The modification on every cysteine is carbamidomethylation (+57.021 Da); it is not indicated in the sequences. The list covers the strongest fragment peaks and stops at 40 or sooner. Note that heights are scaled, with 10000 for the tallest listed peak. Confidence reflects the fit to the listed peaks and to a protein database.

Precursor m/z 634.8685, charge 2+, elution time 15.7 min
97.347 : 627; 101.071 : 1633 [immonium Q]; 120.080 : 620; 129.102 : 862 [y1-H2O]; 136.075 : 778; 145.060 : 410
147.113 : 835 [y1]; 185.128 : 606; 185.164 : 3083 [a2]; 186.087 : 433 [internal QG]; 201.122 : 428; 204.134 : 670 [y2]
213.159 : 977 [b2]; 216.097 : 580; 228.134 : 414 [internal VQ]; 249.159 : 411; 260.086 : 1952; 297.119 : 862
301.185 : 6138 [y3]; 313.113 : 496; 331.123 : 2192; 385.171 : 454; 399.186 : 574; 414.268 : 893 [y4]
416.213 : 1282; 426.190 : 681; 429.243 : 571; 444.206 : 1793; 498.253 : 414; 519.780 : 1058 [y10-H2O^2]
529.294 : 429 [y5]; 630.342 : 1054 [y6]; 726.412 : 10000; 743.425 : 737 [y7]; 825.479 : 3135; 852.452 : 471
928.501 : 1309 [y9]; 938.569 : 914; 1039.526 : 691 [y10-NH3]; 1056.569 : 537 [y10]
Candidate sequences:
* LVQGQLTDIPGK | 90%
PTMs: none; Theoretical neutral mass: 1267.7136 Da; Precursor error: +7.0 ppm; Explained intensity: 42%; Bond coverage: 9 of 11; Residues whose order the peaks leave open: L1-V2, G4-Q5
Apparently also in the isolation window: SGDALVPTVQGPK (2+, m/z 634.84): 145.060: b2, 260.086: b3, 331.123: b4, 429.243: y4, 444.206: b5, 726.412: y7, 825.479: y8

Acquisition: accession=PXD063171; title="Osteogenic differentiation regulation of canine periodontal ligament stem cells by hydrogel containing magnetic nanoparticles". Species of origin: Canis lupus lupus. Sample conditions: material: periodontal ligament stem cells. The enzyme used for digestion was trypsin. These spectra were measured on Q Exactive.